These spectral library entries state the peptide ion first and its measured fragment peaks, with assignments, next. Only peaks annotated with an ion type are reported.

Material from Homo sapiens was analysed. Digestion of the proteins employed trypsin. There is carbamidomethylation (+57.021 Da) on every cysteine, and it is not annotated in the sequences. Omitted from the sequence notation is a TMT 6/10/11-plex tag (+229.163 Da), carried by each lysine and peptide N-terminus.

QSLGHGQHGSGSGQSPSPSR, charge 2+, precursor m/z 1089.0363
```text
'110.071': 16 [imm H]
'175.119': 42 [y1]
'230.170': 94 [whole tag]
'330.235': 47 [a1]
'342.179': 16 [y3-NH3]
'358.229': 80 [b1]
'359.205': 15 [y3]
'445.263': 100 [b2]
'526.259': 17 [y5-NH3]
'530.349': 28 [a3]
'543.287': 46 [y5]
'558.348': 50 [b3]
'615.366': 60 [b4]
'630.318': 21 [y6]
'724.432': 49 [a5]
'752.422': 50 [b5]
'809.444': 27 [b6]
'937.507': 44 [b7]
'1085.506': 15 [y12-H2O]
'1103.509': 55 [y12]
'1240.582': 79 [y13]
'1425.642': 72 [y15]
'1562.698': 18 [y16]
'1619.738': 19 [y17]
'1819.834': 15 [y19]
```
How sure: 99%

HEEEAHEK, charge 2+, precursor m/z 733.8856
```text
'110.071': 7 [imm H]
'230.170': 100 [whole tag]
'339.234': 14 [a1]
'367.230': 24 [b1]
'376.275': 28 [y1]
'496.270': 8 [b2]
'505.315': 25 [y2]
'625.308': 26 [b3]
'642.374': 24 [y3]
'713.415': 17 [y4]
'754.355': 30 [b4]
'825.395': 21 [b5]
'842.464': 5 [y5]
'962.446': 18 [b6]
'971.500': 7 [y6]
'1082.517': 5 [y7-H2O]
'1091.498': 6 [b7]
'1100.538': 15 [y7]
```
How sure: 99%

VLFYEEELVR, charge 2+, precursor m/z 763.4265
```text
'102.055': 18 [imm E]
'112.087': 2 [imm R-NH3]
'120.081': 5 [imm F]
'136.076': 11 [imm Y]
'158.092': 9 [y1-NH3]
'175.119': 67 [y1]
'185.165': 7 [internal LV-CO]
'213.159': 2 [internal LV]
'230.170': 100 [whole tag]
'233.166': 3 [internal LF-CO]
'241.082': 5 [internal EE-H2O]
'243.134': 5 [internal EL]
'257.160': 9 [y2-NH3]
'259.094': 9 [internal EE]
'261.160': 5 [internal LF]
'274.187': 5 [y2]
'283.144': 5 [internal FY-CO]
'293.112': 7 [internal YE]
'301.244': 38 [a1]
'311.138': 2 [internal FY]
'329.239': 57 [b1]
'370.245': 3 [y3-NH3]
'372.174': 3 [internal EEL]
'387.272': 21 [y3]
'388.135': 3 [internal EEE]
'414.327': 5 [a2]
'422.158': 3 [internal YEE]
'424.222': 2 [internal LFY]
'442.323': 29 [b2]
'516.315': 16 [y4]
'551.199': 2 [internal YEEE]
'561.393': 2 [a3]
'589.391': 33 [b3]
'645.357': 19 [y5]
'724.460': 5 [a4]
'752.453': 21 [b4]
'774.397': 4 [y6]
'881.497': 24 [b5]
'937.462': 13 [y7]
'1010.543': 23 [b6]
'1084.531': 20 [y8]
'1111.587': 3 [a7]
'1139.585': 31 [b7]
'1197.619': 37 [y9]
'1252.666': 8 [b8]
```
How sure: 99%

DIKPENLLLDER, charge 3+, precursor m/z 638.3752
```text
'112.087': 2 [imm R-NH3]
'158.092': 3 [y1-NH3]
'175.119': 40 [y1]
'230.170': 28 [whole tag]
'286.150': 7 [y2-H2O]
'304.161': 100 [y2]
'341.145': 2 [internal PEN]
'345.196': 25 [b1]
'402.160': 2 [y3-NH3]
'408.272': 3 [b3²⁺]
'430.287': 3 [a2]
'458.283': 8 [b2]
'471.346': 2 [internal IK]
'578.343': 10 [b6²⁺]
'634.885': 7 [b7²⁺]
'645.356': 2 [y5]
'691.426': 6 [b8²⁺]
'1098.577': 14 [y9]
```
How sure: 99%